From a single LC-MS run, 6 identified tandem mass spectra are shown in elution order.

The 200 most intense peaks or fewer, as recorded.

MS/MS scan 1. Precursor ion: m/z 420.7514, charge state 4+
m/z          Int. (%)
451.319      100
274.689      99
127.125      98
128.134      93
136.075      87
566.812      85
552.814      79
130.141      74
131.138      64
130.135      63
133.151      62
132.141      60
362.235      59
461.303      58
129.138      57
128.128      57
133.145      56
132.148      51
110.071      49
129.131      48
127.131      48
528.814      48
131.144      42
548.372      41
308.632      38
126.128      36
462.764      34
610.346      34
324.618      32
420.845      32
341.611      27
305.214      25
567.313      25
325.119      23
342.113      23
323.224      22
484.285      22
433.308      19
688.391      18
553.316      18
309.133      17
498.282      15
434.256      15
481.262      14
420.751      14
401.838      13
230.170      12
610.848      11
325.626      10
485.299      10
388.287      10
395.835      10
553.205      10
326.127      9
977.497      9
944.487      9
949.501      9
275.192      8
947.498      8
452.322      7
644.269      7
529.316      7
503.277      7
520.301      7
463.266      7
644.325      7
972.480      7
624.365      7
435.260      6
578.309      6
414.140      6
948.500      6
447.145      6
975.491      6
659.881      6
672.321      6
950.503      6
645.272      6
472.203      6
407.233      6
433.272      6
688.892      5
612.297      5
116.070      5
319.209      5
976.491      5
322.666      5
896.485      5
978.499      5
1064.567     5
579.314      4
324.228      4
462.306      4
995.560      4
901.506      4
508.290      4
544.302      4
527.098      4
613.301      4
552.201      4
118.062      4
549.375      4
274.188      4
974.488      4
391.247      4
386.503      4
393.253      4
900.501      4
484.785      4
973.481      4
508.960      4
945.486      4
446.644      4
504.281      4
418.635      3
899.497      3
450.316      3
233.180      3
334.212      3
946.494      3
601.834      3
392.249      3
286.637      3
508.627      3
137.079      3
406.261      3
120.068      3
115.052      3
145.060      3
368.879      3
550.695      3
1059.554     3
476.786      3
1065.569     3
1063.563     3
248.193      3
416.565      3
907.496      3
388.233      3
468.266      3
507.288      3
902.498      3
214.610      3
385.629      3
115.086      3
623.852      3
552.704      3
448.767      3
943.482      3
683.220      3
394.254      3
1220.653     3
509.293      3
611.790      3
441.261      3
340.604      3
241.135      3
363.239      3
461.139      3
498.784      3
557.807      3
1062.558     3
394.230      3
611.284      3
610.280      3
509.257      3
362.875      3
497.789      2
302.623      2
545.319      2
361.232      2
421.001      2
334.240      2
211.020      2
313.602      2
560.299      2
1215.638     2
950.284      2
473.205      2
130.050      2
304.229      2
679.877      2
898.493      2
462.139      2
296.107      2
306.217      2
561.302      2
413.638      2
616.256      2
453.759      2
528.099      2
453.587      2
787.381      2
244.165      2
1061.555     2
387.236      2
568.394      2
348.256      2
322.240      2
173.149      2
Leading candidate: (+304.21)-GVYSGRAHPK(+304.21) (0.99)
PTMs: a TMTpro tag on the N-terminus and a TMTpro tag on K10 | Mass error: +0.0 ppm | Cleavages seen: 8 of 9
Fragment ions:
y1+ 451.32
y2+ 548.37
y2++ 274.69
y6++ 485.30
y7++ 528.81
y8++ 610.35
y8+++ 407.23
y9++ 659.88
b1+ 362.24
b2+ 461.30
b3+ 624.37
b6++ 462.76
b7+ 995.56
b7++ 498.28
b8++ 566.81
y6-NH3++ 476.79
y7-NH3++ 520.30
y8-NH3++ 601.83
b6-NH3+ 907.50
b6-H2O++ 453.76
b8-H2O++ 557.81
a1+ 334.24
a2+ 433.31
precursor++++ 420.75
int. SG 145.06
imm. H 110.07
imm. Y 136.08
tag ion 305.21
tag reporter 126.13
tag reporter 127.13
tag reporter 127.13
tag reporter 128.13
tag reporter 128.13
tag reporter 129.13
tag reporter 129.14
tag reporter 130.14
tag reporter 130.14
tag reporter 131.14
tag reporter 131.14
tag reporter 132.14
tag reporter 132.15
tag reporter 133.15
tag reporter 133.15
imm. Y M+1 137.08
y2++ M+1 275.19
tag ion M+1 306.22
b1+ M+1 363.24
precursor++++ M+1 421.00
y1+ M+1 452.32
b2+ M+1 462.31
b6++ M+1 463.27
b7++ M+1 498.78
y7++ M+1 529.32
y2+ M+1 549.38
b8++ M+1 567.31
y8++ M+1 610.85

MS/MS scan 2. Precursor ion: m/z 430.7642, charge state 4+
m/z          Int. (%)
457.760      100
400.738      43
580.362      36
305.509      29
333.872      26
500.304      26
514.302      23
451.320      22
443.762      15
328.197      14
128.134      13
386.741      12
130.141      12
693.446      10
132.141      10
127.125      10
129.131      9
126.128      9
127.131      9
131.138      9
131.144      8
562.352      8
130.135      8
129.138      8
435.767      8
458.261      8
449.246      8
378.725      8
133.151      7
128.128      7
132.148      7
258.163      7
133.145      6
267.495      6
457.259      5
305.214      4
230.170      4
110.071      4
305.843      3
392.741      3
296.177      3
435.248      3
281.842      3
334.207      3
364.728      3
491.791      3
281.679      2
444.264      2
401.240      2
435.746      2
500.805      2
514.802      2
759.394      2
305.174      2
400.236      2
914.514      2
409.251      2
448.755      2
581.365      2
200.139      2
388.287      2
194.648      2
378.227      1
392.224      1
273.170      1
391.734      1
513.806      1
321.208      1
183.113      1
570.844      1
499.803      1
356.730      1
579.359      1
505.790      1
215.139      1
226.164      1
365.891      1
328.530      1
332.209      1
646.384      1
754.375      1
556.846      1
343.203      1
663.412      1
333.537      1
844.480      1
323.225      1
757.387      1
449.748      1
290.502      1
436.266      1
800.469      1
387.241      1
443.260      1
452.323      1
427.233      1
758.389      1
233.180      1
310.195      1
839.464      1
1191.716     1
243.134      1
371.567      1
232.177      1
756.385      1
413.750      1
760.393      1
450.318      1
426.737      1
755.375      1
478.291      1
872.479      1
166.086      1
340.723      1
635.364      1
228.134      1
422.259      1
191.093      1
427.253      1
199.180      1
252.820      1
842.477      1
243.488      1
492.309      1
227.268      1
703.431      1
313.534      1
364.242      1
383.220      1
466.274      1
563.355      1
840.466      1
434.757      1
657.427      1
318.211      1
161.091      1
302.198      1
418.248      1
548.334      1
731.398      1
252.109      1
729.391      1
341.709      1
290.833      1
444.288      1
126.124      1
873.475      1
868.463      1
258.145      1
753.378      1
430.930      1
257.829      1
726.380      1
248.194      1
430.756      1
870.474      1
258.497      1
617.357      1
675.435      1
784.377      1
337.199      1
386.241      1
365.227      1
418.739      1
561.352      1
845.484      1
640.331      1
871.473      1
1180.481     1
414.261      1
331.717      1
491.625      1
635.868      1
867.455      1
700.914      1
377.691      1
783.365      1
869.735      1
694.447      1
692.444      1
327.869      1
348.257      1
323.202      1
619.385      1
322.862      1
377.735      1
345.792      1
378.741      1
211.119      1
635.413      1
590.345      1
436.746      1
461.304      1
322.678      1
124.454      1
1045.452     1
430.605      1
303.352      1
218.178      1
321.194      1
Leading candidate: (+304.21)-RTTHNIIEK(+304.21) (0.99)
PTMs: a TMTpro tag on the N-terminus and a TMTpro tag on K9 | Mass error: -0.7 ppm | Cleavages seen: 6 of 8
Fragment ions:
y1+ 451.32
y1++ 226.16
y2+ 580.36
y3+ 693.45
b3+ 663.41
b3++ 332.21
b4+ 800.47
b4++ 400.74
b4+++ 267.50
b5+ 914.51
b5++ 457.76
b5+++ 305.51
b6++ 514.30
b6+++ 343.20
b7++ 570.84
b8++ 635.36
y2-H2O+ 562.35
y2-H2O++ 281.68
y3-H2O+ 675.44
b2-NH3++ 273.17
b3-NH3+ 646.38
b3-H2O++ 323.20
b4-H2O++ 391.73
b4-NH3++ 392.22
b5-H2O++ 448.76
b5-NH3++ 449.25
b6-NH3++ 505.79
a3+ 635.41
int. NI-CO 200.14
int. IE-CO 215.14
int. NI 228.13
int. IE 243.13
int. HN 252.11
imm. H 110.07
tag ion 305.21
tag reporter 126.12
tag reporter 126.13
tag reporter 127.13
tag reporter 127.13
tag reporter 128.13
tag reporter 128.13
tag reporter 129.13
tag reporter 129.14
tag reporter 130.14
tag reporter 130.14
tag reporter 131.14
tag reporter 131.14
tag reporter 132.14
tag reporter 132.15
tag reporter 133.15
tag reporter 133.15
b5+++ M+1 305.84
b4++ M+1 401.24
b5-NH3++ M+1 449.75
y1+ M+1 452.32
b5++ M+1 458.26
b6++ M+1 514.80
y2-H2O+ M+1 563.36
y2+ M+1 581.37
b8++ M+1 635.87
y3+ M+1 694.45

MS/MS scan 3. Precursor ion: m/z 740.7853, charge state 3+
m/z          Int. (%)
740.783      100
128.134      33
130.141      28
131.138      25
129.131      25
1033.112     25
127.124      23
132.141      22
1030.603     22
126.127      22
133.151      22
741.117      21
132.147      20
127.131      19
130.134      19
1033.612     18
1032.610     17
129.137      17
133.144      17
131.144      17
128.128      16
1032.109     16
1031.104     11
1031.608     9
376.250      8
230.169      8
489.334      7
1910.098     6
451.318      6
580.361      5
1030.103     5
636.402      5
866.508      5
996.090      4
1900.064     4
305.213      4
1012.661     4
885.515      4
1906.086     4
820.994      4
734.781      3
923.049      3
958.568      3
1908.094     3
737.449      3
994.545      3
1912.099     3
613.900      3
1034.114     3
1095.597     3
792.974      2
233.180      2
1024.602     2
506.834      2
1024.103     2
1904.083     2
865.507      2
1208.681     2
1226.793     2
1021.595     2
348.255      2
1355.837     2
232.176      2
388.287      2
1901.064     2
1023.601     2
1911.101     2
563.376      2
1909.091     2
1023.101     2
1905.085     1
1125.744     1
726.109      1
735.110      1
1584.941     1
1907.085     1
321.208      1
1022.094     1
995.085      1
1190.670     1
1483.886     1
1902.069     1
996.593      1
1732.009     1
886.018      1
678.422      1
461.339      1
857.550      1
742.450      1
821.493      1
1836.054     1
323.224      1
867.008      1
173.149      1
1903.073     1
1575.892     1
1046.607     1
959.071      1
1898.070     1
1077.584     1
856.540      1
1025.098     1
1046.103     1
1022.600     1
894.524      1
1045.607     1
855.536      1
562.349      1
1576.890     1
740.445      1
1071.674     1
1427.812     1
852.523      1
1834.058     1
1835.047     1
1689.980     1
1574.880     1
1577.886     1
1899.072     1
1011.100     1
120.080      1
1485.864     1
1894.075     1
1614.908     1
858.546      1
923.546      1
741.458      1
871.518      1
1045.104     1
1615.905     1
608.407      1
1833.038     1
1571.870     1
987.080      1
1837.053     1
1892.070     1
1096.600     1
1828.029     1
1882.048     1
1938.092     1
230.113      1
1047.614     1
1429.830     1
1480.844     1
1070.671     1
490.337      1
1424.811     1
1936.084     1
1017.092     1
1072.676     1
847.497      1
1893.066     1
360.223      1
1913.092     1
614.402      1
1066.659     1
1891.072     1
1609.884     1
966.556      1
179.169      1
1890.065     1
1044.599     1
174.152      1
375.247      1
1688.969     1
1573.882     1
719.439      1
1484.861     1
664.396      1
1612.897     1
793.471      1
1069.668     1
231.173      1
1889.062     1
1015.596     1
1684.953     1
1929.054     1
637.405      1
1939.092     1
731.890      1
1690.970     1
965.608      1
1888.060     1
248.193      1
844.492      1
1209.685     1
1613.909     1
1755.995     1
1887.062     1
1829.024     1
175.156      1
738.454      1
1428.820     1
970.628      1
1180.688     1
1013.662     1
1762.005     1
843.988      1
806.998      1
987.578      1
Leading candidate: (+304.21)-AIFTQETIK(+304.21)EK(+304.21) (0.99)
PTMs: a TMTpro tag on the N-terminus, a TMTpro tag on K9 and a TMTpro tag on K11 | Mass error: -0.3 ppm | Cleavages seen: 10 of 10
Fragment ions:
y1+ 451.32
y2+ 580.36
y3+ 1012.66
y3++ 506.83
y4+ 1125.74
y4++ 563.38
y5+ 1226.79
y5++ 613.90
y6+ 1355.84
y6++ 678.42
y7+ 1483.89
y7++ 742.45
y8+ 1584.94
y8++ 792.97
y9+ 1732.01
y9++ 866.51
y10++ 923.05
b1+ 376.25
b2+ 489.33
b3+ 636.40
b4+ 737.45
b5+ 865.51
b6+ 994.55
b7+ 1095.60
b8+ 1208.68
b9++ 820.99
b10++ 885.52
y2-H2O+ 562.35
b4-H2O+ 719.44
b5-H2O+ 847.50
b7-H2O+ 1077.58
b8-H2O+ 1190.67
a1+ 348.26
a2+ 461.34
a3+ 608.41
a6+ 966.56
a8+ 1180.69
precursor-H2O+++ 734.78
precursor+++ 740.78
imm. F 120.08
tag ion 305.21
tag reporter 126.13
tag reporter 127.12
tag reporter 127.13
tag reporter 128.13
tag reporter 128.13
tag reporter 129.13
tag reporter 129.14
tag reporter 130.13
tag reporter 130.14
tag reporter 131.14
tag reporter 131.14
tag reporter 132.14
tag reporter 132.15
tag reporter 133.14
tag reporter 133.15
b2+ M+1 490.34
y5++ M+1 614.40
b3+ M+1 637.41
precursor-H2O+++ M+1 735.11
b4+ M+1 738.45
precursor+++ M+1 741.12
precursor+++ M+2 741.46
y8++ M+1 793.47
b9++ M+1 821.49
y9++ M+1 867.01
b10++ M+1 886.02
y10++ M+1 923.55
y3+ M+1 1013.66
b7+ M+1 1096.60
b8+ M+1 1209.69

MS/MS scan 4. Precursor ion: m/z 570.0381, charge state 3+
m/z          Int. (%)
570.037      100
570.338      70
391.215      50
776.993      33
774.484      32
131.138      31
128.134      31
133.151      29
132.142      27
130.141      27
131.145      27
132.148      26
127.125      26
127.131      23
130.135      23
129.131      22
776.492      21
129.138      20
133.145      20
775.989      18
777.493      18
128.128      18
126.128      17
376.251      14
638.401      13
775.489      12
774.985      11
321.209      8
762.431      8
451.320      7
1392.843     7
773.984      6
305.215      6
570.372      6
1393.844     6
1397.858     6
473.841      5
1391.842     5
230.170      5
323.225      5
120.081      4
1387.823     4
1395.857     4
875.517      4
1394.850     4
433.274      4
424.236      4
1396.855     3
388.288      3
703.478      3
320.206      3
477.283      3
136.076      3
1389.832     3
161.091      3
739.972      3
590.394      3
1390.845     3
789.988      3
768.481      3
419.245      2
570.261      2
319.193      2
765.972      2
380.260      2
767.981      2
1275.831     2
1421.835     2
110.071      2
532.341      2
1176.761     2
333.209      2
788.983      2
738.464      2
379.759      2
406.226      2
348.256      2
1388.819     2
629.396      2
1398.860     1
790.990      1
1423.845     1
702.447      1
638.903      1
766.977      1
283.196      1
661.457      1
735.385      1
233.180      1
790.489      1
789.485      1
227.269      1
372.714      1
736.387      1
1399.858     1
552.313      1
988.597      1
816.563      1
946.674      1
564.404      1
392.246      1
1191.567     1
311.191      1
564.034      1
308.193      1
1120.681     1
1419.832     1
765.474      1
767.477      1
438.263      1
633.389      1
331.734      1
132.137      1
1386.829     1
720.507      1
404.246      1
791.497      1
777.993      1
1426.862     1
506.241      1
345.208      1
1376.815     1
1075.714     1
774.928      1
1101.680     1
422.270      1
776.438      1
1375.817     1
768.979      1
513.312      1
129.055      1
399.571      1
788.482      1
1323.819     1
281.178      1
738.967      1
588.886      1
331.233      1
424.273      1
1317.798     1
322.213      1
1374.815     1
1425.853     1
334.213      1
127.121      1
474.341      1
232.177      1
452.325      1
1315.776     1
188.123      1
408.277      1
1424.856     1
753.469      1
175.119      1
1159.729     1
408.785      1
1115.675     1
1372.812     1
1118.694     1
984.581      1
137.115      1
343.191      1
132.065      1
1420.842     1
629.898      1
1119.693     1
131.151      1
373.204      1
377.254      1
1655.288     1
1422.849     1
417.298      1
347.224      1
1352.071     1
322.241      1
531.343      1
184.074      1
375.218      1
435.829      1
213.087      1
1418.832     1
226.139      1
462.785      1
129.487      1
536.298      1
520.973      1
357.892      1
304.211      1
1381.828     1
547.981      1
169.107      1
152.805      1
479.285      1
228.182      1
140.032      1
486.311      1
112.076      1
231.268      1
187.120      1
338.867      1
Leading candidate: (+304.21)-QVTELLLRK(+304.21) (0.90)
PTMs: a TMTpro tag on the N-terminus and a TMTpro tag on K9 | Mass error: +1.2 ppm | Cleavages seen: 8 of 8
Fragment ions:
y1+ 451.32
y2++ 304.21
y3+ 720.51
y4++ 417.30
y5+ 946.67
y5++ 473.84
y6+ 1075.71
y7+ 1176.76
y7++ 588.89
y8+ 1275.83
b1+ 433.27
b2+ 532.34
b3+ 633.39
b4+ 762.43
b5+ 875.52
b6+ 988.60
b7+ 1101.68
b8++ 629.40
y2-NH3+ 590.39
y3-NH3+ 703.48
y4-NH3+ 816.56
y4-NH3++ 408.79
y7-NH3+ 1159.73
precursor-H2O+++ 564.03
precursor+++ 570.04
tag ion 305.22
tag reporter 126.13
tag reporter 127.12
tag reporter 127.13
tag reporter 127.13
tag reporter 128.13
tag reporter 128.13
tag reporter 129.13
tag reporter 129.14
tag reporter 130.14
tag reporter 130.14
tag reporter 131.14
tag reporter 131.15
tag reporter 131.15
tag reporter 132.14
tag reporter 132.14
tag reporter 132.15
tag reporter 133.15
tag reporter 133.15
y1+ M+1 452.33
y5++ M+1 474.34
precursor+++ M+1 570.37
b8++ M+1 629.90

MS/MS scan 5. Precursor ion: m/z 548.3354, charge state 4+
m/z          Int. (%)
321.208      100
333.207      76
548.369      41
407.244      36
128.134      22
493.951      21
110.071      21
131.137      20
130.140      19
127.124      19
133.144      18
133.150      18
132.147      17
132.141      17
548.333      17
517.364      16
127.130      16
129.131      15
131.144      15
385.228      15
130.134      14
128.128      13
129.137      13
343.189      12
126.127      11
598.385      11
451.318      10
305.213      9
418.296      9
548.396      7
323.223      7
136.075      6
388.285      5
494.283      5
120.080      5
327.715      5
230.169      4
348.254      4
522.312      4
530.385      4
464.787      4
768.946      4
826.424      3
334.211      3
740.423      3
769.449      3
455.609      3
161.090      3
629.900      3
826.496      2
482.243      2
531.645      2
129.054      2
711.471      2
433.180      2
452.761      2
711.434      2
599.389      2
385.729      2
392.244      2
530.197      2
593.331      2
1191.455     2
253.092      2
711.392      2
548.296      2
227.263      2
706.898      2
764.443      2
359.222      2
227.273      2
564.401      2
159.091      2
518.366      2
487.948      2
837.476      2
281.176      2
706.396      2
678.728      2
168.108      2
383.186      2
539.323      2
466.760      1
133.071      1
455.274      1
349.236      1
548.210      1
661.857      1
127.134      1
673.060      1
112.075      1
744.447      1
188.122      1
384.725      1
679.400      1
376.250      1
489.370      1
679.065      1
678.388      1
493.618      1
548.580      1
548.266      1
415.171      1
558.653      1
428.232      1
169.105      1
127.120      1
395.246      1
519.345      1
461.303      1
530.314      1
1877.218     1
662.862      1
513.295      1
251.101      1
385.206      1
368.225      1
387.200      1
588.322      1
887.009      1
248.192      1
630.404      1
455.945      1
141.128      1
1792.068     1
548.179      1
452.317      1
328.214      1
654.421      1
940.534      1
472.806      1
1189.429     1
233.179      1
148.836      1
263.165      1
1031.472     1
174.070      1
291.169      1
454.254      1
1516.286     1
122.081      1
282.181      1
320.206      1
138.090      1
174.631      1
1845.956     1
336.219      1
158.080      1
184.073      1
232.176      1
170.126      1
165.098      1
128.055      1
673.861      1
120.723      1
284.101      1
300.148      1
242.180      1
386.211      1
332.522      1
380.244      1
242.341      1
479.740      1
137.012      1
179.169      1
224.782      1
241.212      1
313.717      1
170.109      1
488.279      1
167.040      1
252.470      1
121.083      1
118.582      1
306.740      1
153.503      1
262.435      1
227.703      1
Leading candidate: (+304.21)-IVHDYK(+304.21)DIFK(+304.21) (0.99)
PTMs: a TMTpro tag on the N-terminus, a TMTpro tag on K6 and a TMTpro tag on K10 | Mass error: +4.3 ppm | Cleavages seen: 9 of 9
Fragment ions:
y1+ 451.32
y2+ 598.39
y3+ 711.47
y4+ 826.50
y5++ 629.90
y6++ 711.43
y7++ 768.95
y8++ 837.48
y8+++ 558.65
y9++ 887.01
b1+ 418.30
b2+ 517.36
b3+ 654.42
b3++ 327.72
b4++ 385.23
b5++ 466.76
b6+++ 455.61
b7++ 740.42
b7+++ 493.95
b8+++ 531.65
a2+ 489.37
precursor++++ 548.33
int. DYK(+304.21) 711.39
int. DYK(+304.21)D 826.42
imm. H 110.07
imm. F 120.08
imm. Y 136.08
tag ion 305.21
tag reporter 126.13
tag reporter 127.12
tag reporter 127.12
tag reporter 127.13
tag reporter 127.13
tag reporter 128.13
tag reporter 128.13
tag reporter 129.13
tag reporter 129.14
tag reporter 130.13
tag reporter 130.14
tag reporter 131.14
tag reporter 131.14
tag reporter 132.14
tag reporter 132.15
tag reporter 133.14
tag reporter 133.15
imm. F M+1 121.08
b3++ M+1 328.21
b4++ M+1 385.73
y1+ M+1 452.32
b6+++ M+1 455.95
b7+++ M+1 494.28
b2+ M+1 518.37
precursor++++ M+1 548.58
y2+ M+1 599.39
y5++ M+1 630.40
y7++ M+1 769.45

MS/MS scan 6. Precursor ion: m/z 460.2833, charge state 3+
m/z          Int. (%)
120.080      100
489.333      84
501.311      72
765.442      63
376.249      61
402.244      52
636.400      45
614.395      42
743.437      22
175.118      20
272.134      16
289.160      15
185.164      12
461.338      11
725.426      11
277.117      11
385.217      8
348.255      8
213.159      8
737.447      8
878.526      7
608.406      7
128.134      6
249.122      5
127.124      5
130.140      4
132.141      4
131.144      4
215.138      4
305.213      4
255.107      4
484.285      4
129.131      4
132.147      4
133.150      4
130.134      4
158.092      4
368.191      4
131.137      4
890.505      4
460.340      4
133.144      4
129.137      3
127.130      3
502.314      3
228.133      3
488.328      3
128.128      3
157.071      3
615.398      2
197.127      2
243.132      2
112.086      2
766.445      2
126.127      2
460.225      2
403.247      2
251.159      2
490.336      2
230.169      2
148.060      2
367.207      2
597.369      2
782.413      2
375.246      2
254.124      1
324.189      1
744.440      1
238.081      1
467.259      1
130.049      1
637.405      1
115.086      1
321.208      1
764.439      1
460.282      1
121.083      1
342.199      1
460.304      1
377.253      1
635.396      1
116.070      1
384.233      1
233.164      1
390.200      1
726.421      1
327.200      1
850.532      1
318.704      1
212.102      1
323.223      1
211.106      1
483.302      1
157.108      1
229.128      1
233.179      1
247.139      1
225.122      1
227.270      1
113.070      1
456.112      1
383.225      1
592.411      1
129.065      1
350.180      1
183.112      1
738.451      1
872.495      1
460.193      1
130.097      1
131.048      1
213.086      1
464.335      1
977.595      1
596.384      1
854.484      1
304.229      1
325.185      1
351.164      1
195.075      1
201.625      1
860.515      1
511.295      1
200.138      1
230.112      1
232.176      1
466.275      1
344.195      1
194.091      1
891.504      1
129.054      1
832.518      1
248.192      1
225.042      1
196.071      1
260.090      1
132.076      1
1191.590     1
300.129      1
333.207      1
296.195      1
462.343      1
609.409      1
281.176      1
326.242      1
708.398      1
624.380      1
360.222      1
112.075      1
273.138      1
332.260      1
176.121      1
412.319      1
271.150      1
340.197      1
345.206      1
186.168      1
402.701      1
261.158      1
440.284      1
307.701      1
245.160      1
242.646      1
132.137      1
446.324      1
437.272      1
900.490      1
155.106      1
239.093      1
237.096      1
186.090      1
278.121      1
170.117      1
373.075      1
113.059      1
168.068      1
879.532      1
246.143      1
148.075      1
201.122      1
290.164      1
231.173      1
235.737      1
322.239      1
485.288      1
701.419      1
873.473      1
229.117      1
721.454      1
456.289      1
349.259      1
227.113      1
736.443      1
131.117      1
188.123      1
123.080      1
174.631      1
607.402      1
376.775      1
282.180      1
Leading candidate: (+304.21)-AIFEIVLNR (0.99)
PTMs: a TMTpro tag on the N-terminus | Mass error: -1.7 ppm | Cleavages seen: 8 of 8
Fragment ions:
y1+ 175.12
y2+ 289.16
y3+ 402.24
y3++ 201.63
y4+ 501.31
y4++ 251.16
y5+ 614.40
y5++ 307.70
y6+ 743.44
y7+ 890.51
b1+ 376.25
b2+ 489.33
b3+ 636.40
b4+ 765.44
b5+ 878.53
b6+ 977.60
y1-H2O+ 157.11
y1-NH3+ 158.09
y2-H2O+ 271.15
y2-NH3+ 272.13
y3-H2O+ 384.23
y3-NH3+ 385.22
y4-H2O+ 483.30
y4-NH3+ 484.29
y4-NH3++ 242.65
y5-NH3+ 597.37
y6-H2O+ 725.43
y7-H2O+ 872.50
y7-NH3+ 873.47
b5-H2O+ 860.52
a1+ 348.26
a3+ 608.41
a4+ 737.45
a5+ 850.53
precursor+++ 460.28
int. IV-CO 185.16
int. LN-CO 200.14
int. IV 213.16
int. EI-CO 215.14
int. EI-H2O 225.12
int. LN 228.13
int. IF-CO 233.16
int. EI 243.13
int. FE-CO 249.12
int. IF 261.16
int. FE 277.12
int. EIV-H2O 324.19
int. IVL 326.24
int. VLN 327.20
int. EIV 342.20
int. IFE 390.20
int. IVLN 440.28
imm. R-NH3 112.09
imm. F 120.08
tag ion 305.21
tag reporter 126.13
tag reporter 127.12
tag reporter 127.13
tag reporter 128.13
tag reporter 128.13
tag reporter 129.13
tag reporter 129.14
tag reporter 130.13
tag reporter 130.14
tag reporter 131.14
tag reporter 131.14
tag reporter 132.14
tag reporter 132.14
tag reporter 132.15
tag reporter 133.14
tag reporter 133.15
imm. F M+1 121.08
y1+ M+1 176.12
int. IV-CO M+1 186.17
y2-NH3+ M+1 273.14
int. FE M+1 278.12
y2+ M+1 290.16
a1+ M+1 349.26
b1+ M+1 377.25
y3+ M+1 403.25
y4-NH3+ M+1 485.29
b2+ M+1 490.34
y4+ M+1 502.31
a3+ M+1 609.41
y5+ M+1 615.40
b3+ M+1 637.41
a4+ M+1 738.45
y6+ M+1 744.44
b4+ M+1 766.45
b5+ M+1 879.53
y7+ M+1 891.50

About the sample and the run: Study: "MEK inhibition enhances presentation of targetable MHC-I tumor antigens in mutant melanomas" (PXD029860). The sample derives from Homo sapiens. Conditions of this sample: strain: SK-MEL-28; material: melanoma cells. Proteolysis was carried out with trypsin. Instrument and fragmentation method: Orbitrap Exploris 480, HCD.